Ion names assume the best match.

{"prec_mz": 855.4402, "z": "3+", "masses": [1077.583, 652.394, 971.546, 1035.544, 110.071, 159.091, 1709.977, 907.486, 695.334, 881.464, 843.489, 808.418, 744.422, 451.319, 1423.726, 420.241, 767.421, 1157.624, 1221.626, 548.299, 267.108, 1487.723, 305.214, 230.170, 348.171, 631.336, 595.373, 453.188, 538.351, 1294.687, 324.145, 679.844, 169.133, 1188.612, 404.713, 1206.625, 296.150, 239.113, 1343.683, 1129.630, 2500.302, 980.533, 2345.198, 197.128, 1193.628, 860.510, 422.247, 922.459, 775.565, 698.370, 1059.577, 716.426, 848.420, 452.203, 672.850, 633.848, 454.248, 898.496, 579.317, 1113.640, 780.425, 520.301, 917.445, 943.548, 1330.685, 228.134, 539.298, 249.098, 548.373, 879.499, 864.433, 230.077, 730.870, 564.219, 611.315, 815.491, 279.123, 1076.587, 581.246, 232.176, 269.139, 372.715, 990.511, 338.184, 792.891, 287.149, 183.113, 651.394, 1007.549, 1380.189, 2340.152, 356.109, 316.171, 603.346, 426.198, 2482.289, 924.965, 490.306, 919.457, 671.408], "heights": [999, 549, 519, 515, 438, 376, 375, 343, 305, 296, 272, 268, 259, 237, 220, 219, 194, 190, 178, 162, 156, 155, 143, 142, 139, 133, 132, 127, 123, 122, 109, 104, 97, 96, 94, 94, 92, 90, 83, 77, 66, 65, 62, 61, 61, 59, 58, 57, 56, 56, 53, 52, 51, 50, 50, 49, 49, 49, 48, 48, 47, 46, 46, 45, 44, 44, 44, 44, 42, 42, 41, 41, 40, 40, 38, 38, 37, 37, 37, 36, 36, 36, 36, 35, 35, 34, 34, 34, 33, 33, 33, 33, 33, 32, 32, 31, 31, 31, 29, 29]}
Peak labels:
mz,ion
451.319,y1
538.351,y2
595.373,y3
652.394,y4
767.421,y5
881.464,y6
980.533,y7
1077.583,y8
539.298,y8++
1206.625,y9
1343.683,y10
420.241,b1
548.299,b2
695.334,b3
808.418,b4
907.486,b5
1035.544,b6
1221.626,b7
679.844,b8++
1487.723,b9
792.891,b10++
864.433,y6-NH3
1059.577,y8-H2O
1188.612,y9-H2O
631.336,b3-CH4SO
744.422,b4-CH4SO
843.489,b5-CH4SO
971.546,b6-CH4SO
1157.624,b7-CH4SO
1294.687,b8-CH4SO
1423.726,b9-CH4SO
520.301,a2
780.425,a4
1007.549,a6
1193.628,a7
169.133,internal PV-CO
197.128,internal PV
228.134,internal VQ
230.077,internal ND
239.113,internal HE-CO
249.098,internal HE-H2O
267.108,internal HE
296.150,internal WH-CO
324.145,internal WH
426.198,internal PVND
452.203,internal QWH
453.188,internal WHE
581.246,internal QWHE
110.071,imm. H
159.091,imm. W
305.214,whole tag
Proposed peptides: {"[TMTpro]-DQM[Oxidation]LVQWHEPVNDGGSK[TMTpro]": 0.99}
Formula: C99[13C]14H176N26[15N]4O35S; Calculated mass: 2563.2986 Da; Intensity explained: 77%; Bond coverage: 16 of 16; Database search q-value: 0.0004; Protein match: Titin (Ttn, A2ASS6); Residues: 26308-26324; Protein's organism: Mus musculus; Precursor neutral mass: 2563.299 Da

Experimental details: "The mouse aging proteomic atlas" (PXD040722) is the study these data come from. This sample is of Mus musculus origin. Recorded for this sample: strain: C57BL/6J; genotype: wild type; mixed in run: ages 6, 15, 24 and 30 months. The digesting enzyme was trypsin. Spectra from Orbitrap Fusion Lumos.